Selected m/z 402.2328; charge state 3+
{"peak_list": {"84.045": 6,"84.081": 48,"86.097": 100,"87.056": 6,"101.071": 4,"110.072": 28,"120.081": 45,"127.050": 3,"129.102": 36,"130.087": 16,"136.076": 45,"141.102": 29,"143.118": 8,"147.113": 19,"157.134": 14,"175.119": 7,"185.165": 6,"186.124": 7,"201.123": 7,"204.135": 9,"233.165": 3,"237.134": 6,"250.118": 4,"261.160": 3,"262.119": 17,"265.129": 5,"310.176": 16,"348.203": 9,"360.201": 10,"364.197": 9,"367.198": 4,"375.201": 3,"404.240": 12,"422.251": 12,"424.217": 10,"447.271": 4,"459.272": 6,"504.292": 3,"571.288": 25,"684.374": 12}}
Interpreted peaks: 147.113 y1+ +K; 310.176 y2+ +Y; 424.217 y3+ +N; 571.288 y4+ +F; 684.374 y5+ +I; 186.124 b1+ +[Carbamidomethyl]-K; 422.251 b3+ +VH; 129.102 y1-H2O+; 130.087 y1-NH3+; 404.240 b3-H2O+; 504.292 b4-NH3+; 233.165 internal IF-CO; 237.134 internal VH; 261.160 internal IF; 262.119 internal FN; 375.201 internal IFN; 84.081 Imm-K-NH3; 86.097 Imm-L/I; 87.056 Imm-N; 110.072 Imm-H; 120.081 Imm-F; 136.076 Imm-Y
Suggested sequence: [Carbamidomethyl]-KVHVIFNYK - 0.65; else K[Carbamidomethyl]VHVIFNYK - 0.15; else KVH[Carbamidomethyl]VIFNYK - 0.10
Source protein: Calreticulin (Calr, P14211); Residues: 143-151; Organism: Mus musculus; Precursor neutral mass: 1203.677 Da

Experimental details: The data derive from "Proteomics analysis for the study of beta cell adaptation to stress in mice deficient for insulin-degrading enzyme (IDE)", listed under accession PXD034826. The specimen is from Mus musculus. The sample: strain: NOD; material: pancreatic islets. Digestion enzyme: trypsin. The peptides were measured on timsTOF. The peak lists were processed by MaxQuant, which moves fragments of known charge to their 1+ m/z.